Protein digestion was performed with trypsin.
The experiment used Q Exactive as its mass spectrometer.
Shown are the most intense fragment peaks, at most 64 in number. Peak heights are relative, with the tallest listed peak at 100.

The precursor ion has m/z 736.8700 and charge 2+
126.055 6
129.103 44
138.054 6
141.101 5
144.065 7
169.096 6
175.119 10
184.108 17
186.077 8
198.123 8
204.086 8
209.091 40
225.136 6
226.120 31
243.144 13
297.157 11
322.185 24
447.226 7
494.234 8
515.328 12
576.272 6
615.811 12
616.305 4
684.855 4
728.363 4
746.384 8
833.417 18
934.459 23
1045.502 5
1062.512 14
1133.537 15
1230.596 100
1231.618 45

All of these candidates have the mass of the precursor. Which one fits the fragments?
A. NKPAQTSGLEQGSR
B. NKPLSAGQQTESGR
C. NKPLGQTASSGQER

A
Number of matched b and y ions: 11 for A, 5 for B and 6 for C.

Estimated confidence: 90%
What each peak is: y12 1230.596 | b2-NH3 226.120 | b3-H2O 322.185 | y9 934.459 | y8 833.417 | y11 1133.537 | y10 1062.512 | b2 243.144 | y12++ 615.811 | internal PAQ 297.157 | y1 175.119 | y7 746.384 | y4 447.226 | b2-H2O 225.136 | y5 576.272 | internal PA 169.096 | y10-NH3 1045.502 | internal PA-CO 141.101 | prec-NH3++ 728.363